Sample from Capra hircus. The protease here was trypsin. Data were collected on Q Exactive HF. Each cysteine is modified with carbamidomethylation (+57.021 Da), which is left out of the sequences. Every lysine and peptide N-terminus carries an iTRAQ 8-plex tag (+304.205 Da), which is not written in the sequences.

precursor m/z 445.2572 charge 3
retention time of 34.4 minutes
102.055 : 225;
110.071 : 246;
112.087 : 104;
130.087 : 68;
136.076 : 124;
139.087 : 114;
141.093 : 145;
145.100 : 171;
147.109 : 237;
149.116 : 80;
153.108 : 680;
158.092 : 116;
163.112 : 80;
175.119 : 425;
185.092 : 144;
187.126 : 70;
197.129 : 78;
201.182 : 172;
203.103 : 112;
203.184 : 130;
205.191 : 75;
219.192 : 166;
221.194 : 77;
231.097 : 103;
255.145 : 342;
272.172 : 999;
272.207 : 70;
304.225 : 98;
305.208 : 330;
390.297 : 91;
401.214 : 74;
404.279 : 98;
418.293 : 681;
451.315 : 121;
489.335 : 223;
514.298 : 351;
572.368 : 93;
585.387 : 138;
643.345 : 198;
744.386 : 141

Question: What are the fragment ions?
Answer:
Imm-E 102.06
Imm-R-NH3 112.09
y1-NH3+ 158.09
y1+ 175.12
TT-H2O internal 185.09
TT internal 203.10
TE internal 231.10
y2-NH3+ 255.15
y2+ 272.17
y3+ 401.21
b1+ 418.29
b2+ 489.34
y4+ 514.30
b3-H2O+ 572.37
y5+ 643.35
y6+ 744.39

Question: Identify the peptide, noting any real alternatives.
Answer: IATTEIEPR
Match probability: 99%

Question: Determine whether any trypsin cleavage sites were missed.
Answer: No missed sites.

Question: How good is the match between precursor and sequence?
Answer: The error is -4.4 ppm, given a calculated m/z of 445.2591.

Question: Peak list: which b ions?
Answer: b1 and b2.